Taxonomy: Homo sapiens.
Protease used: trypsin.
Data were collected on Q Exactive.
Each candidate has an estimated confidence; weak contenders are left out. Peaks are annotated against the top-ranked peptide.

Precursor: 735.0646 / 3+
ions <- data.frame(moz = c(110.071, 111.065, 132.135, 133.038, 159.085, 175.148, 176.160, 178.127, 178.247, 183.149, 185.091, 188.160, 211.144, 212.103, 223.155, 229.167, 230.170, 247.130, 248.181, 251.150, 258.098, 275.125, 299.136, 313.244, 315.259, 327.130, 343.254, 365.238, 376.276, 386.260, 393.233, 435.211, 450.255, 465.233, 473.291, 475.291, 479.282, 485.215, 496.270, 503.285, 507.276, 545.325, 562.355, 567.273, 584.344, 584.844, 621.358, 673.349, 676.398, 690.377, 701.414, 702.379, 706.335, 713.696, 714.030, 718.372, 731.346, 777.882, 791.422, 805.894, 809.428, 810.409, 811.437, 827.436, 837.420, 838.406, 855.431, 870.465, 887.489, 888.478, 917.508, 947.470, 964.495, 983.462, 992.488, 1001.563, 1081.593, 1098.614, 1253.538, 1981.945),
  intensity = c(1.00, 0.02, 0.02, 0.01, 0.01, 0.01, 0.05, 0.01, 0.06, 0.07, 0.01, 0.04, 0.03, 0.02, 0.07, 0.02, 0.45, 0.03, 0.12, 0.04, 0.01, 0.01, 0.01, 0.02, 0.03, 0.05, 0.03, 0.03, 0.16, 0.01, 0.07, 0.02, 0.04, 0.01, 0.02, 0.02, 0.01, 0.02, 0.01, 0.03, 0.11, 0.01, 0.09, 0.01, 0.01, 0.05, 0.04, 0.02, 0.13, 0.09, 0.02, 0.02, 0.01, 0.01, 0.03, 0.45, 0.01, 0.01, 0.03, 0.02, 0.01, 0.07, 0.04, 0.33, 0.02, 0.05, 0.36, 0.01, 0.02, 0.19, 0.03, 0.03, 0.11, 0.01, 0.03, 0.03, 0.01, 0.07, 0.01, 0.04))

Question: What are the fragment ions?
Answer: [(376.276, "y1 +K(tmt)"), (562.355, "y2 +W"), (676.398, "y3 +N"), (791.422, "y4 +D"), (888.478, "y5 +P"), (1001.563, "y6 +L"), (1098.614, "y7 +P"), (393.233, "b1 +(tmt)-Y"), (450.255, "b2 +G"), (507.276, "b3 +G"), (718.372, "b5 +PN"), (855.431, "b6 +H"), (992.488, "b7 +H"), (545.325, "y2-NH3"), (870.465, "y5-H2O"), (1081.593, "y7-NH3"), (837.420, "b6-H2O"), (838.406, "b6-NH3"), (365.238, "a1"), (479.282, "a3"), (690.377, "a5"), (827.436, "a6"), (964.495, "a7"), (183.149, "internal-LP-CO"), (211.144, "internal-LP"), (212.103, "internal-PN"), (223.155, "internal-HL-CO"), (247.130, "internal-HH-CO"), (251.150, "internal-HL"), (275.125, "internal-HH"), (327.130, "internal-PDN"), (110.071, "imm. H"), (230.170, "cleaved tag")]

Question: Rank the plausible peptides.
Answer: (tmt)-YGGPNHHLPLPDNWK(tmt)
Certainty: secure

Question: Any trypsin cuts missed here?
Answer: Zero.

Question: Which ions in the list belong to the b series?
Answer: b1, b2, b3, b5, b6 and b7.